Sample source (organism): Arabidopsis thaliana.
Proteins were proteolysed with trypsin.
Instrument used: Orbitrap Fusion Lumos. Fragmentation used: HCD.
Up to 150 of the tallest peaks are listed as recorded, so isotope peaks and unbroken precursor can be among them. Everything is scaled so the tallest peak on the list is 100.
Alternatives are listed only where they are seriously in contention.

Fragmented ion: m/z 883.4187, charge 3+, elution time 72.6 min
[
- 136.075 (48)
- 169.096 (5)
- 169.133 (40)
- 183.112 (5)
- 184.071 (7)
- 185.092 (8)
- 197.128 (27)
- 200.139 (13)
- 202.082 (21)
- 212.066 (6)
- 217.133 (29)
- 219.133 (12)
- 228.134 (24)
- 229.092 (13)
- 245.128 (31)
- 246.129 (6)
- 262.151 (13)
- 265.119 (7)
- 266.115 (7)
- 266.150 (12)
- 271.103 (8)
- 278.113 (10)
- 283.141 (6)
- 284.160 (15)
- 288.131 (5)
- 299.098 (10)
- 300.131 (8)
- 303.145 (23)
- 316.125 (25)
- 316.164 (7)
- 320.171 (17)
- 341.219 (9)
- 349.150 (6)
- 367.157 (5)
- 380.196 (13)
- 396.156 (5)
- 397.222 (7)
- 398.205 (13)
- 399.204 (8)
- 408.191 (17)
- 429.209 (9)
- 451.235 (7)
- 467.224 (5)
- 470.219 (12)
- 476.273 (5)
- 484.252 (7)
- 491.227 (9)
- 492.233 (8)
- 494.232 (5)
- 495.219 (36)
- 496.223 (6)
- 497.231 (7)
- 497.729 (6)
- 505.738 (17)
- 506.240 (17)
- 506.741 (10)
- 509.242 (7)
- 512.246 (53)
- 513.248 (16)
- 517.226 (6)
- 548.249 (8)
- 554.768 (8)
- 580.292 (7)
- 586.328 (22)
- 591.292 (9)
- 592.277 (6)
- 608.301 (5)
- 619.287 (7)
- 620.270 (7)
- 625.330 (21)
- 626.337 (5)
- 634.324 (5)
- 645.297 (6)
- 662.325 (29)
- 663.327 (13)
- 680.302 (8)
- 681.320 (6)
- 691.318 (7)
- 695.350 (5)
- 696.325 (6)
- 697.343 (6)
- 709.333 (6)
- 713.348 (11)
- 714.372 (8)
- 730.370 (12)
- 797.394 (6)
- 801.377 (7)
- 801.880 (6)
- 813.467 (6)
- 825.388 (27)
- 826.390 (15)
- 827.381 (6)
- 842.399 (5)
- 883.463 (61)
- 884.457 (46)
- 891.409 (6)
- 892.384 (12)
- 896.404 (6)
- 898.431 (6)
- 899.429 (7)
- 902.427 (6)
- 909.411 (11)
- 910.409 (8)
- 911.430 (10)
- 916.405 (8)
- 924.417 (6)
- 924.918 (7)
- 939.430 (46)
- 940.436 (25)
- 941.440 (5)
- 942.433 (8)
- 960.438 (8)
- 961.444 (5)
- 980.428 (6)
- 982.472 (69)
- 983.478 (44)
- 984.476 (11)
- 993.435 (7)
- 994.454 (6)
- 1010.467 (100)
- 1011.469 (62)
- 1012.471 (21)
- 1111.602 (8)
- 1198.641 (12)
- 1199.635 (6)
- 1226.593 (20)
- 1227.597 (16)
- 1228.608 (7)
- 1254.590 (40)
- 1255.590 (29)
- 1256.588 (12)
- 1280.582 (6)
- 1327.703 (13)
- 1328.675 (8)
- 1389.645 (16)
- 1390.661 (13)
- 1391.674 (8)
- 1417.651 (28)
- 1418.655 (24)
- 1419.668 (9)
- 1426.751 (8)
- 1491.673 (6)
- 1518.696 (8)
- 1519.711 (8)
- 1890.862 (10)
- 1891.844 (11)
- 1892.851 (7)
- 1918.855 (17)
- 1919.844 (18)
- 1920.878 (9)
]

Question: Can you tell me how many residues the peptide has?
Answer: 25 residues long.

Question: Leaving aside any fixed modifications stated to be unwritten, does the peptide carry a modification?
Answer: The answer is no.

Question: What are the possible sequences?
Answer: YRPSSAYNAPFYTTNGGAPVSNNIS (0.99)

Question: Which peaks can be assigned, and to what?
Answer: 136.08 is immonium Y, 219.13 is y2, 229.09 is NGG internal, 266.15 is PVS-H2O internal, 283.14 is NAP internal, 284.16 is PVS internal, 300.13 is NGGA internal, 303.15 is b2-NH3, 316.13 is SNN internal, 316.16 is APF internal, 320.17 is b2, 349.15 is AYN internal, 398.21 is PVSN internal, 408.19 is PFY internal, 429.21 is y4-H2O, 470.22 is b8²⁺, 505.74 is b9²⁺, 506.24 is b9²⁺ isotope, 506.74 is b9²⁺ 2nd isotope, 509.24 is PFYT internal, 512.25 is PVSNN internal, 513.25 is PVSNN internal isotope, 517.23 is y5-NH3, 591.29 is b5, 619.29 is b11-NH3²⁺, 620.27 is PSSAYN internal, 625.33 is PVSNNI internal, 626.34 is PVSNNI internal isotope, 645.30 is b6-NH3, 662.33 is b6, 663.33 is b6 isotope, 709.33 is b12²⁺, 713.35 is y7-NH3, 730.37 is y7, 797.39 is a7, 801.38 is b14-H2O²⁺, 801.88 is b14-H2O²⁺ isotope, 825.39 is b7, 826.39 is b7 isotope, 898.43 is y10-NH3, 899.43 is y10-NH3 isotope, 911.43 is a8, 924.42 is b17²⁺, 924.92 is b17²⁺ isotope, 939.43 is b8, 940.44 is b8 isotope, 941.44 is b8 2nd isotope, 982.47 is a9, 983.48 is a9 isotope, 984.48 is a9 2nd isotope, 993.44 is b9-NH3, 1010.47 is b9, 1011.47 is b9 isotope, 1012.47 is b9 2nd isotope, 1226.59 is a11, 1227.60 is a11 isotope, 1228.61 is a11 2nd isotope, 1254.59 is b11, 1255.59 is b11 isotope, 1256.59 is b11 2nd isotope, 1417.65 is b12, 1418.66 is b12 isotope, 1419.67 is b12 2nd isotope, 1518.70 is b13, 1519.71 is b13 isotope, 1890.86 is a18, 1918.86 is b18, 1919.84 is b18 isotope